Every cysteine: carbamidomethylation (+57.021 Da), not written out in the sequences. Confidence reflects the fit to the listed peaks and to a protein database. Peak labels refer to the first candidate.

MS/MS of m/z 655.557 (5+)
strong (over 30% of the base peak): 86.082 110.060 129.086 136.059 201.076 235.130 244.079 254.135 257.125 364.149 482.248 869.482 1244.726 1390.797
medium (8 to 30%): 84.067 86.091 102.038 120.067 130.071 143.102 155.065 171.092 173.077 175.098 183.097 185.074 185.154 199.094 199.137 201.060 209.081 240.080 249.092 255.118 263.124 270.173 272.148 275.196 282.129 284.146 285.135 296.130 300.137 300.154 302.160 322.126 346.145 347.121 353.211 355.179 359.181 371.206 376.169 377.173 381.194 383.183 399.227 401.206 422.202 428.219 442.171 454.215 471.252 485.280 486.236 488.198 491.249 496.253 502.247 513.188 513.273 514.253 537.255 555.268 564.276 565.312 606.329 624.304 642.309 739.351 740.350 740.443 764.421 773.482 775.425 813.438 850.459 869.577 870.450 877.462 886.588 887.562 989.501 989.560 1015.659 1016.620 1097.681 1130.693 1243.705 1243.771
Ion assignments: [(1243.705, "y10"), (1390.797, "y11 +F"), (764.421, "y12^2 +H"), (877.462, "y14^2 +PE"), (300.154, "b3 +EAV"), (399.227, "b4 +V"), (989.501, "b10"), (870.450, "b9-18")]
Interpretation: EAVVTTSSLTGIVYVPEHFIDEIRNEVKK
Estimated confidence: 0.90
Modified residues: none
Elemental formula: C147H237N37O47
Calculated mass: 3272.7293 Da
Cleavages seen: 7 of 28
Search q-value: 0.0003
Source protein: Universal stress protein YxiE (yxiE, P42297)
Measured neutral mass: 3272.749 Da

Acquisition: Sample origin: Bacillus subtilis. Sample conditions: extract: phosphopeptide enrichment. Enzymatic digestion was performed using trypsin. Instrument = TripleTOF 5600.